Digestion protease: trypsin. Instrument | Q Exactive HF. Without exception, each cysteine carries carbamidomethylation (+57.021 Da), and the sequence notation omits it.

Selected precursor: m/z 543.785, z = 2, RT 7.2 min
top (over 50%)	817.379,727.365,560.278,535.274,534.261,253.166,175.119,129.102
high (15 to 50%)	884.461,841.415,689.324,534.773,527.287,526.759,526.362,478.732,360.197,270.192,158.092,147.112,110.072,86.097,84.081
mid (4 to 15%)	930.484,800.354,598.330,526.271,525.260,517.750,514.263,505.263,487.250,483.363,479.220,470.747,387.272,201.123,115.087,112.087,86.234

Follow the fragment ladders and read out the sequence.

The 2+ precursor ion, m/z 543.785, has neutral mass 1085.555 Da.

Series: y; read from: C-terminus; start: water plus a proton (19.018):
y1 175.119: +156.101 = R
y3 360.197: +185.078 = maybe A + N, or G + Q; order not shown
y5 560.278: +200.081 = maybe A + E; order not shown
y6 689.324: +129.046 = E
y7 817.379: +128.055 = Q
Step from the final y ion to the whole peptide (MH+): 269.18 = maybe L/I + R; order not shown

b fragments, read from the N-terminus, starting with one proton (1.007):
b2 270.192: +269.185 = maybe L/I + R; order not shown
b4 527.287: +257.095 = maybe C(+57.02) + P, or E + Q; order not shown
b5 598.330: +71.043 = A
b6 727.365: +129.035 = E
b7 841.415: +114.050 = N
Remainder from the last b ion to MH+ minus water: 227.14 = maybe A + R, or L/I + N, or Q + V; order not shown

Across the two ladders, b 841.415 to the complement of y 175.119: 71.04 = A

Partial sequence: [gap 269.185]QEAENAR.

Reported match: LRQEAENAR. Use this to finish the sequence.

LR accounts for the 269.185 gap (calc. 269.185).
Total: 1085.558 Da calculated, 1085.555 Da from the precursor.

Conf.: 99%
Assigned peaks:
175.119 y1+
360.197 y3+
560.278 y5+
689.324 y6+
817.379 y7+
270.192 b2+
527.287 b4+
598.330 b5+
727.365 b6+
841.415 b7+
158.092 y1-NH3+
800.354 y7-NH3+
478.732 y8-NH3++
253.166 b2-NH3+
535.274 prec-NH3++
86.097 L/I immonium
112.087 R-NH3 immonium